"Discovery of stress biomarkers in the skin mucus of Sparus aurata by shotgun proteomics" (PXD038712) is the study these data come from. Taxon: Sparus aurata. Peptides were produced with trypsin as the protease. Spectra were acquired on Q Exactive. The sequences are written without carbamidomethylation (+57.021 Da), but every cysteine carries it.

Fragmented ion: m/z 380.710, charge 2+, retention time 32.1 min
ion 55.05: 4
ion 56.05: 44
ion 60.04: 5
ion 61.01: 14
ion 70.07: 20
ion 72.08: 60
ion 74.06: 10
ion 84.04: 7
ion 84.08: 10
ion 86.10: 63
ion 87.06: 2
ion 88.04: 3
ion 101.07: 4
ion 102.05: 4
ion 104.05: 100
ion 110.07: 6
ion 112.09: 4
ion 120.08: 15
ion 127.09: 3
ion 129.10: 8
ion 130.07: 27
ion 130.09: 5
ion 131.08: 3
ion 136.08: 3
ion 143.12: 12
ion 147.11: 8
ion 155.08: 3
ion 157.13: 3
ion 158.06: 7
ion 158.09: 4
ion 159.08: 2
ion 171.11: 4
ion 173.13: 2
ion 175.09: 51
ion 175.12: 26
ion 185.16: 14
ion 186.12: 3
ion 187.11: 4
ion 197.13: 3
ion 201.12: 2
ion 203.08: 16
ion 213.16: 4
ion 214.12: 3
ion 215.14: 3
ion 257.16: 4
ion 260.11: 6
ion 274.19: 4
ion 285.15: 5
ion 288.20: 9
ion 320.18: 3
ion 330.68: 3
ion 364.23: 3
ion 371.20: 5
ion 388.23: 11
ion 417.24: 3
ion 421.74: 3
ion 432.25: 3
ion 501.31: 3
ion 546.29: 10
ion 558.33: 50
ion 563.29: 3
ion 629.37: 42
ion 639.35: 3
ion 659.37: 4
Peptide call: MAGINVR - 0.99
Modifications: none
Chemical formula: C31H57N11O9S
Explained intensity: 62%
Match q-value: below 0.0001
From protein: T-complex protein 1 subunit delta (CCT4, A0A671TEU4)
Species: Sparus aurata
Measured neutral mass: 759.405 Da
Fragment matches:
* 72.08 = Imm-V
* 86.10 = Imm-L/I
* 87.06 = Imm-N
* 104.05 = Imm-M
* 112.09 = Imm-R-NH3
* 143.12 = internal GI-CO
* 158.09 = y1-NH3+
* 171.11 = internal GI
* 175.09 = a2+
* 175.12 = y1+
* 186.12 = internal NV-CO
* 203.08 = b2+
* 214.12 = internal NV
* 257.16 = y2-NH3+
* 260.11 = b3+
* 274.19 = y2+
* 285.15 = internal GIN
* 371.20 = y3-NH3+
* 388.23 = y3+
* 501.31 = y4+
* 558.33 = y5+
* 629.37 = y6+